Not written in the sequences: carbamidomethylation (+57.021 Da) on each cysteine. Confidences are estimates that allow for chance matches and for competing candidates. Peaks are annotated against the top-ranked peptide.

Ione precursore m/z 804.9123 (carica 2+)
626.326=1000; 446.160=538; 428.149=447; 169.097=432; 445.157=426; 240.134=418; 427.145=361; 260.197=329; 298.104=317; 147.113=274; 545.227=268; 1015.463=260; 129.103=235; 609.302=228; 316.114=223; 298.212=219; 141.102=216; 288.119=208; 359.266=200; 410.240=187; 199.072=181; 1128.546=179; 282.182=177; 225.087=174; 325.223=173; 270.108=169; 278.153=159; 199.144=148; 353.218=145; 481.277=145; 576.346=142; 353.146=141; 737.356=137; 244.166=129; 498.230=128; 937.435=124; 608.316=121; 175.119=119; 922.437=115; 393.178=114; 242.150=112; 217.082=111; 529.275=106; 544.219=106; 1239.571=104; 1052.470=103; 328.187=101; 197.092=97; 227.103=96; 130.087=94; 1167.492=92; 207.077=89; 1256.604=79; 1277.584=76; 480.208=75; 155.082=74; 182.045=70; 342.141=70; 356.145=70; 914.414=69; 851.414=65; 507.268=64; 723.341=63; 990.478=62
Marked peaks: y1 +K = 147.113, y5 = 529.275, y6 +P = 626.326, y8 +CQ = 914.414, y9 +T = 1015.463, y10 +I = 1128.546, y11 +Q = 1256.604, b2 +AP = 169.097, b3 +A = 240.134, b4 +L = 353.218, b5 +Q = 481.277, y1-H2O = 129.103, y1-NH3 = 130.087, y6-NH3 = 609.302, y7-NH3 = 737.356, y11-NH3 = 1239.571, b6-H2O = 576.346, a2 = 141.102, a4 = 325.223, int. PAL = 282.182, int. PALQ = 410.240
Proposed peptides:
1) APALQITCQPPNGNK (near certain, 99%)
Mods: only the fixed ones
Molecular formula: C68H113N21O22S
Share of listed intensity explained: 41%
Cleavages seen: 9 of 14
Protein: Prolactin regulatory element-binding protein (LOC118273438, A0A2H1VXU2)
Position in protein: 241-255
Protein's organism: Spodoptera frugiperda
Residues the ladder does not order: A1-P2, C8-Q9, P11-N14

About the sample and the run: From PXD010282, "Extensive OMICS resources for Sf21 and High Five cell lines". Organisms in this study: Spodoptera frugiperda and Trichoplusia ni. Sample conditions: strain: Sf21; material: cells; extract: tryptic peptides, high pH reversed-phase prefractionated; method: MaxQuant Andromeda peak list, HCD FTMS. Proteolytic enzyme: trypsin. Where isotope peaks gave a fragment's charge, it was converted to its singly charged m/z.